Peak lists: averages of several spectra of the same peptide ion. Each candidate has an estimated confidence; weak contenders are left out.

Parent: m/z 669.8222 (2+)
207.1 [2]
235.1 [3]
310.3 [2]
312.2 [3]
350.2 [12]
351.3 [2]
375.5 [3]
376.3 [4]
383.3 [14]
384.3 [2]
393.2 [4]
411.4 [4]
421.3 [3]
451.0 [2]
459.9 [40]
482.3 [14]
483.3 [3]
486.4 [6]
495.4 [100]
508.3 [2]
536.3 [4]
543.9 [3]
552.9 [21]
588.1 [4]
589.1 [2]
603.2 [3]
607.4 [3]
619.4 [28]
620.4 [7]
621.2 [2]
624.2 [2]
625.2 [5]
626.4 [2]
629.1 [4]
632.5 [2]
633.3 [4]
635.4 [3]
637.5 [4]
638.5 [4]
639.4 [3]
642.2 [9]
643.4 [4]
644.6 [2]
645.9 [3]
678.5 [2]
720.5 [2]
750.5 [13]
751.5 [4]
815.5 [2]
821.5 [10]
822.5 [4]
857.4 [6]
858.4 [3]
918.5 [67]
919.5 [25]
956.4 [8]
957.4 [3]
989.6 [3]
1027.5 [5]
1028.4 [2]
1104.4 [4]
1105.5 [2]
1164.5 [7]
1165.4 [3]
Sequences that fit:
#1 YADAPAMHVAHR [99%]
Modifications: none
Molecular formula: C58H87N19O16S
Calculated monoisotopic mass: 1337.6299 Da
Matched intensity: 79%
Backbone bonds with an ion: 10 of 11
Species: Escherichia coli
Stretches of unproven order: Y1-A2
Matched peaks: 207.1 -> a2, 235.1 -> b2, 312.2 -> y2, 350.2 -> b3, 351.3 -> b3 13C, 383.3 -> y3, 384.3 -> y3 13C, 393.2 -> a4, 421.3 -> b4, 459.9 -> y8^2+, 482.3 -> y4, 483.3 -> y4 13C, 495.4 -> y9^2+, 552.9 -> y10^2+, 619.4 -> y5, 620.4 -> y5 13C, 750.5 -> y6, 751.5 -> y6 13C, 821.5 -> y7, 822.5 -> y7 13C, 857.4 -> b8, 858.4 -> b8 13C, 918.5 -> y8, 919.5 -> y8 13C, 956.4 -> b9, 957.4 -> b9 13C, 989.6 -> y9, 1027.5 -> b10, 1028.4 -> b10 13C, 1164.5 -> b11, 1165.4 -> b11 13C

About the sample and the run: This sample is of Escherichia coli origin. Peptides were fragmented with CID. The fragment scans are low resolution (about ±0.5 m/z).